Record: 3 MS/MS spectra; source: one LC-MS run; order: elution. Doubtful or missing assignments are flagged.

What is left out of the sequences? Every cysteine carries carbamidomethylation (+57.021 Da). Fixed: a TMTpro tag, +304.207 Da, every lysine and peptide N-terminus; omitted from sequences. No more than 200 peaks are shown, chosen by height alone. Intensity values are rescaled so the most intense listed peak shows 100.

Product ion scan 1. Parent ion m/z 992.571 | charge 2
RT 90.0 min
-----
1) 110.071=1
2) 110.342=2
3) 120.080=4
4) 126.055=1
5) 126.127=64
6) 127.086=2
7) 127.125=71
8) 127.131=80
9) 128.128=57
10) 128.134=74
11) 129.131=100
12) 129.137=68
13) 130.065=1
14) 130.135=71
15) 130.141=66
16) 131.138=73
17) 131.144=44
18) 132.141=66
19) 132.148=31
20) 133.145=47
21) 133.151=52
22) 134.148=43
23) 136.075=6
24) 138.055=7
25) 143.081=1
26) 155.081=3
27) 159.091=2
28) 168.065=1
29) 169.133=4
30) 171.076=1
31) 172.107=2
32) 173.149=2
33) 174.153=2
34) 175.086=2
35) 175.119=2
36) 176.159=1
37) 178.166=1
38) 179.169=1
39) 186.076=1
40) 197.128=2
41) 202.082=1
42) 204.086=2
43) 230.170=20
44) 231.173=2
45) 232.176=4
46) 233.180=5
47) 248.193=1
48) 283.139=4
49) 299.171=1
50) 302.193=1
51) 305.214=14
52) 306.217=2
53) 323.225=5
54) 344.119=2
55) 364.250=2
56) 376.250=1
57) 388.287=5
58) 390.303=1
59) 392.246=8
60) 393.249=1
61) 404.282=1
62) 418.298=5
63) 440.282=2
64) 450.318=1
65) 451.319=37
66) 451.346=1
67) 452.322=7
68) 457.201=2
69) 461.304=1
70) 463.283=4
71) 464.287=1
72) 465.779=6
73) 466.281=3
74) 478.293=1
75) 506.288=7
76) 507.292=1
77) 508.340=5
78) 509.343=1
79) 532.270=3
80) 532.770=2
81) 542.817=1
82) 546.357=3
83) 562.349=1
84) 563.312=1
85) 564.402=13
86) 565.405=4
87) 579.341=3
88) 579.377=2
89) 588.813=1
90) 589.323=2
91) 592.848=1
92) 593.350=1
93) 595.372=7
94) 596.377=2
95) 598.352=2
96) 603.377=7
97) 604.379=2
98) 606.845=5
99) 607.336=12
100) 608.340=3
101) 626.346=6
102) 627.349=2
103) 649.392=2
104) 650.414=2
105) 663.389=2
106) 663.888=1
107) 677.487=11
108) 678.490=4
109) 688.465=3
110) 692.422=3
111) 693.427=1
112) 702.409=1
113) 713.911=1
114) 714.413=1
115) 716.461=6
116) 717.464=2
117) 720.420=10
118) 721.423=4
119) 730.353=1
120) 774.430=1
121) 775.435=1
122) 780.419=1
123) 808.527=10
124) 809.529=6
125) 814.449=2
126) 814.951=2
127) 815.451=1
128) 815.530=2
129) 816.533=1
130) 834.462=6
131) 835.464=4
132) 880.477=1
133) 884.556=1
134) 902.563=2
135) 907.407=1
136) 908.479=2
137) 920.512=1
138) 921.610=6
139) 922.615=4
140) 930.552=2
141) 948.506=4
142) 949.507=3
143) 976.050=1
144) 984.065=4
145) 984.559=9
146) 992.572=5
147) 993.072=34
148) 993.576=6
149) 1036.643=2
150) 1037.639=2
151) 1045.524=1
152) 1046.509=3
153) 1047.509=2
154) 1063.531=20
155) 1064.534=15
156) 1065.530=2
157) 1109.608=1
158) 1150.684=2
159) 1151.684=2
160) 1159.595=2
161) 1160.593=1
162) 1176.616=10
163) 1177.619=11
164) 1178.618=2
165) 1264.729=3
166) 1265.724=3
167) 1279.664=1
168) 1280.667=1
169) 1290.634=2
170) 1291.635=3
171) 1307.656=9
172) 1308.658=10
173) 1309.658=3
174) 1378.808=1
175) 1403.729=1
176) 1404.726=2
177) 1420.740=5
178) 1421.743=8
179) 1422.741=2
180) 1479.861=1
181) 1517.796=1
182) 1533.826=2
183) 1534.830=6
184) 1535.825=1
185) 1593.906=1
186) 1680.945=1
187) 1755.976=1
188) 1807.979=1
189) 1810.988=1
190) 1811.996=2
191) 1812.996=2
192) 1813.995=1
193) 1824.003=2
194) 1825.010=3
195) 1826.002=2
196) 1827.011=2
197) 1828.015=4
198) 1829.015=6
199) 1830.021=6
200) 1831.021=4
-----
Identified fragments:
y1+	451.319
y2+	564.402
y3+	677.487
y4+	808.527
y5+	921.610
y6+	1036.643
y7+	1150.684
y8+	1264.729
b1+	392.246
b2+	506.288
b3+	607.336
b4+	720.420
b5+	834.462
b6+	948.506
b7+	1063.531
b8+	1176.616
b9+	1307.656
b10+	1420.740
b11+	1533.826
b3-H2O+	589.323
b4-H2O+	702.409
b7-H2O+	1045.524
b7-NH3+	1046.509
b8-NH3+	1159.595
b9-NH3+	1290.634
a1+	364.250
a2+	478.293
a3+	579.341
a4+	692.422
a6+	920.512
a9+	1279.664
parent-NH3++	984.065
parent++	992.572
NND internal	344.119
LNND internal	457.201
cleaved tag	305.214
reporter	126.127
reporter	127.125
reporter	127.131
reporter	128.128
reporter	128.134
reporter	129.131
reporter	129.137
reporter	130.135
reporter	130.141
reporter	131.138
reporter	131.144
reporter	132.141
reporter	132.148
reporter	133.145
reporter	133.151
reporter	134.148
cleaved tag M+1	306.217
b1+ M+1	393.249
y1+ M+1	452.322
b2+ M+1	507.292
y2+ M+1	565.405
b3+ M+1	608.340
y3+ M+1	678.490
a4+ M+1	693.427
b4+ M+1	721.423
y4+ M+1	809.529
b5+ M+1	835.464
y5+ M+1	922.615
b6+ M+1	949.507
parent-NH3++ M+1	984.559
y6+ M+1	1037.639
b7-NH3+ M+1	1047.509
b7+ M+1	1064.534
b7+ M+2	1065.530
y7+ M+1	1151.684
b8-NH3+ M+1	1160.593
b8+ M+1	1177.619
b8+ M+2	1178.618
y8+ M+1	1265.724
a9+ M+1	1280.667
b9-NH3+ M+1	1291.635
b9+ M+1	1308.658
b9+ M+2	1309.658
b10+ M+1	1421.743
b10+ M+2	1422.741
Proposed sequence: SNTLNNDIMLIK (confidence 99%)
Backbone bonds with an ion: 11 of 11 | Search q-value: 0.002 | Source protein: Serine protease 1 (PRSS1, P00760)

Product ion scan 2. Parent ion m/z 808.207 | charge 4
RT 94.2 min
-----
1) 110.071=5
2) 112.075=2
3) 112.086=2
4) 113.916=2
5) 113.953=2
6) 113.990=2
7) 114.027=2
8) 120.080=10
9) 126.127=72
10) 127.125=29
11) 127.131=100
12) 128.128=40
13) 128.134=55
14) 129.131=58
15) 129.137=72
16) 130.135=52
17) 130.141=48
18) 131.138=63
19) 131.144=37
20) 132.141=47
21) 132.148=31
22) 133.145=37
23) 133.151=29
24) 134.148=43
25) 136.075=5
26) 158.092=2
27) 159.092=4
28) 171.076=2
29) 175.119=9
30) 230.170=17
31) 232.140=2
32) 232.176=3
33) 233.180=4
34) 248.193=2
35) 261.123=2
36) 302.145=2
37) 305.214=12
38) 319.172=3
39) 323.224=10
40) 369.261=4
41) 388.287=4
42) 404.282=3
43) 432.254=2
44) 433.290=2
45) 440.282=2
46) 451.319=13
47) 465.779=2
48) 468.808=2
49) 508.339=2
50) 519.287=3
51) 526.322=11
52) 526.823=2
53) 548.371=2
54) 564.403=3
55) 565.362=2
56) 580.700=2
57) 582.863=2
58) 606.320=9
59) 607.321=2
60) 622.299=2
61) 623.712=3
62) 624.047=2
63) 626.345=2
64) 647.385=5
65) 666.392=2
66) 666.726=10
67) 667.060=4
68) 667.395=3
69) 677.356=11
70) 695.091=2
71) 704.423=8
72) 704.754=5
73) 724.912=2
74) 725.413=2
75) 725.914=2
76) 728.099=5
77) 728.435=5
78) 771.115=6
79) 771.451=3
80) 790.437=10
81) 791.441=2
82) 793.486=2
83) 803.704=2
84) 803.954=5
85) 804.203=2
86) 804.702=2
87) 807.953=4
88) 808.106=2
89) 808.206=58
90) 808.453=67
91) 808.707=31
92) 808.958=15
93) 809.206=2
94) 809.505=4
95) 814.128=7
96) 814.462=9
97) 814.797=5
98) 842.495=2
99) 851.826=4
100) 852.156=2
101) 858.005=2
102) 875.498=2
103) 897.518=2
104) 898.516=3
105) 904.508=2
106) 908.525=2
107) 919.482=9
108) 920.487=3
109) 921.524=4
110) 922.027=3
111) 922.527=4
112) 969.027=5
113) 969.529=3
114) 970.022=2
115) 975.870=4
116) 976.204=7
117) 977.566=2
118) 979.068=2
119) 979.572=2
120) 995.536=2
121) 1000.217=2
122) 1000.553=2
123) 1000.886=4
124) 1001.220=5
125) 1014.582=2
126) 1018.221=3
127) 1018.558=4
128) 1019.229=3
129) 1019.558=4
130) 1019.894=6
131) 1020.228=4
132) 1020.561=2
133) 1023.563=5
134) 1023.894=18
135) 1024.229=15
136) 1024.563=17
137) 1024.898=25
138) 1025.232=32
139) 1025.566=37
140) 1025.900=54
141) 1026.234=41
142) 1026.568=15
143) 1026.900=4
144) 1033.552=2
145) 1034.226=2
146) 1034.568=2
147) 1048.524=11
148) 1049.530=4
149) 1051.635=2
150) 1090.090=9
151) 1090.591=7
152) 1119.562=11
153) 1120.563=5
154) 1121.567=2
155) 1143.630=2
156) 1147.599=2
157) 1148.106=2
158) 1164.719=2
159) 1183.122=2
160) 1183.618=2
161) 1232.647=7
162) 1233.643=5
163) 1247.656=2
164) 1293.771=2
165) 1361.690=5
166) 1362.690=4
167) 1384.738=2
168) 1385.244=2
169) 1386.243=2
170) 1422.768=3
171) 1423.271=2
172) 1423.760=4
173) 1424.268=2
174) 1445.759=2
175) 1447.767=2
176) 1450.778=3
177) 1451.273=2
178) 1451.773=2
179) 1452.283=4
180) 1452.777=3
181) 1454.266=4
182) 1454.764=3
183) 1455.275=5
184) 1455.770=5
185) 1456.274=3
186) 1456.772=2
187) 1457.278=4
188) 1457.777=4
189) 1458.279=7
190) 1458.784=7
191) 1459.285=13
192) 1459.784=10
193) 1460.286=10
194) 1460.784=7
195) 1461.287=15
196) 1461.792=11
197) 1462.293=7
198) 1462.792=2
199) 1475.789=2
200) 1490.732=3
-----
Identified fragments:
y1+	175.119
y2+	232.140
y3+	319.172
y4+	432.254
y5+	519.287
y6+	606.320
y7+	677.356
y8+	790.437
y9+	919.482
y10+	1048.524
y11+	1119.562
y12+	1232.647
y13+	1361.690
y15++	969.027
y16++	1033.552
y17++	1090.090
y18++	1147.599
y19++	1183.122
b1++	369.261
b2++	433.290
b3++	468.808
b4+	1051.635
b4++	526.322
b5+	1164.719
b5++	582.863
b6+	1293.771
b6++	647.385
b8+++	623.712
b9+++	666.726
b10+++	704.423
b11+++	728.099
b12+++	771.115
b13+++	814.128
b14+++	851.826
b15+++	875.498
b16+++	904.508
b20+++	1019.229
y1-NH3+	158.092
y3-NH3+	302.145
parent-H2O++++	803.704
parent-NH3++++	803.954
parent++++	808.206
imm. R-NH3	112.086
cleaved tag	305.214
reporter	126.127
reporter	127.125
reporter	127.131
reporter	128.128
reporter	128.134
reporter	129.131
reporter	129.137
reporter	130.135
reporter	130.141
reporter	131.138
reporter	131.144
reporter	132.141
reporter	132.148
reporter	133.145
reporter	133.151
reporter	134.148
b4++ M+1	526.823
y6+ M+1	607.321
b8+++ M+1	624.047
b9+++ M+1	667.060
b9+++ M+2	667.395
b10+++ M+1	704.754
b11+++ M+1	728.435
b12+++ M+1	771.451
y8+ M+1	791.441
parent-NH3++++ M+1	804.203
parent++++ M+1	808.453
parent++++ M+2	808.707
parent++++ M+3	808.958
b13+++ M+1	814.462
b13+++ M+2	814.797
b14+++ M+1	852.156
y9+ M+1	920.487
y15++ M+1	969.529
y15++ M+2	970.022
b20+++ M+1	1019.558
b20+++ M+2	1019.894
b20+++ M+3	1020.228
y10+ M+1	1049.530
y17++ M+1	1090.591
y11+ M+1	1120.563
y11+ M+2	1121.567
y18++ M+1	1148.106
y19++ M+1	1183.618
y12+ M+1	1233.643
y13+ M+1	1362.690
Proposed sequence: KQADLEKE(me)ELAEELASSLSGR (confidence 80%); else KQADLEKEE(me)LAEELASSLSGR (confidence 5%)
The peaks do not settle the modification site.
Source protein: Myosin-11 (MYH11, P35749)

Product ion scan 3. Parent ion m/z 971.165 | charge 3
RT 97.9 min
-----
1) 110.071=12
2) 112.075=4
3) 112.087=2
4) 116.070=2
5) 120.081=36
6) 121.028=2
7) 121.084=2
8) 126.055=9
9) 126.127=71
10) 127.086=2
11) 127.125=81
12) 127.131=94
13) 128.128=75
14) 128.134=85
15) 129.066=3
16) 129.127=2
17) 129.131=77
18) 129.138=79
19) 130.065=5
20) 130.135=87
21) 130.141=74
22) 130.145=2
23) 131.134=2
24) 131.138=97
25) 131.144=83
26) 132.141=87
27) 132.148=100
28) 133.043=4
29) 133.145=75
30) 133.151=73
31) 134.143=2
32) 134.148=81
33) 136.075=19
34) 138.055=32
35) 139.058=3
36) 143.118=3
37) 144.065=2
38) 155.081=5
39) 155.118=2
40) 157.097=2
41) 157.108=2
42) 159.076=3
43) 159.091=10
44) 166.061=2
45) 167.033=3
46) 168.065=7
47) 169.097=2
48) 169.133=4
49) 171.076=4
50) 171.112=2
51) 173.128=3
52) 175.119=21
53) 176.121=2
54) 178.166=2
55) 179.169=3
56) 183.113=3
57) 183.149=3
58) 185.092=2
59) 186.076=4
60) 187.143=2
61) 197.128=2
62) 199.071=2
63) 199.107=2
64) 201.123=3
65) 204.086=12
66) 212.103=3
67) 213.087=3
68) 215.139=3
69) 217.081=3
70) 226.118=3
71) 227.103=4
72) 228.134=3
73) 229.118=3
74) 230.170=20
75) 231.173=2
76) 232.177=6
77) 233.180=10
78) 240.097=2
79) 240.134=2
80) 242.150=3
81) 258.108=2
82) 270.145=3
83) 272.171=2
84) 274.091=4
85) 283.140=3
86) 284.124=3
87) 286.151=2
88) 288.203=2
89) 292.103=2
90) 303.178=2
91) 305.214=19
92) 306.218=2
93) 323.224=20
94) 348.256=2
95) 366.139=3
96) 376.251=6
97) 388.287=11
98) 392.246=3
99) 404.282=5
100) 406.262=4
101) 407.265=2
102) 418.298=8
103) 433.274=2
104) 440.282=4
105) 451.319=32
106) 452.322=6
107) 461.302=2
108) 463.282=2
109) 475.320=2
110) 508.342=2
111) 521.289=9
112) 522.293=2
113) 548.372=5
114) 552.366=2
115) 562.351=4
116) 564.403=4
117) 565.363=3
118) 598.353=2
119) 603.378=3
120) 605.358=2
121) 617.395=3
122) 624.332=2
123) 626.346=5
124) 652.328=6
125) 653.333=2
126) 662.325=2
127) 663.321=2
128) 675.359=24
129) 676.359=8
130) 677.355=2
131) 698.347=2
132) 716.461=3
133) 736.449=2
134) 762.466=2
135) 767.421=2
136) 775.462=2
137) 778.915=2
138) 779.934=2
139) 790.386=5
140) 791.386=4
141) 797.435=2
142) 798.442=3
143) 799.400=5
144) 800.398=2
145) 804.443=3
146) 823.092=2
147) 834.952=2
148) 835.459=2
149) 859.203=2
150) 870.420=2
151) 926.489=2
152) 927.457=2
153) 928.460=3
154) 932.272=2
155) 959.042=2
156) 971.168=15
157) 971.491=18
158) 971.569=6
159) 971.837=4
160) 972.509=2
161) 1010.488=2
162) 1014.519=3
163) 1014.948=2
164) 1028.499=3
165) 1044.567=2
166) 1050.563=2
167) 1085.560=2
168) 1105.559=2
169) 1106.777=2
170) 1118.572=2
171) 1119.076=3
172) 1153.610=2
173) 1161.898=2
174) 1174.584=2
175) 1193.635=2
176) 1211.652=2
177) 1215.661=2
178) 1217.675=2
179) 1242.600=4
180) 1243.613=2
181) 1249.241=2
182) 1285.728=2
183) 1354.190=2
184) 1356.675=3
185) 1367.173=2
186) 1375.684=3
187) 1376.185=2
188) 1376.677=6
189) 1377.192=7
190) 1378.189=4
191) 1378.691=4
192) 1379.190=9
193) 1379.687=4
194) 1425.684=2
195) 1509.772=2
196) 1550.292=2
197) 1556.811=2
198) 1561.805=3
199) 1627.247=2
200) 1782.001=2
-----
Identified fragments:
y1+	175.119
y2+	303.178
y6+	675.359
y7+	790.386
y12++	834.952
b1+	406.262
b2+	521.289
b3+	652.328
b4+	799.400
b5+	927.457
b6+	1028.499
b8+	1242.600
b14++	1118.572
y1-H2O+	157.108
y2-NH3+	286.151
b6-H2O+	1010.488
a3+	624.332
AAV internal	242.150
GKD internal	605.358
imm. R-NH3	112.087
imm. F	120.081
cleaved tag	305.214
reporter	126.127
reporter	127.125
reporter	127.131
reporter	128.128
reporter	128.134
reporter	129.127
reporter	129.131
reporter	129.138
reporter	130.135
reporter	130.141
reporter	130.145
reporter	131.134
reporter	131.138
reporter	131.144
reporter	132.141
reporter	132.148
reporter	133.145
reporter	133.151
reporter	134.143
reporter	134.148
imm. F M+1	121.084
y1+ M+1	176.121
cleaved tag M+1	306.218
b1+ M+1	407.265
b2+ M+1	522.293
b3+ M+1	653.333
y6+ M+1	676.359
y7+ M+1	791.386
b4+ M+1	800.398
y12++ M+1	835.459
b5+ M+1	928.460
b14++ M+1	1119.076
b8+ M+1	1243.613
Proposed sequence: TDMFQTVDLFEGKDMAAVQR as its M+1 isotope (confidence 75%); else TDMFQ(deam)TVDLFEGKDMAAVQR (confidence 5%)
The 1 Da shift has two readings: isotope or deamidation.

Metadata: Organism(s): Homo sapiens. Proteins were digested with trypsin. The measurements used Orbitrap Exploris 480 as the mass spectrometer and HCD for fragmentation.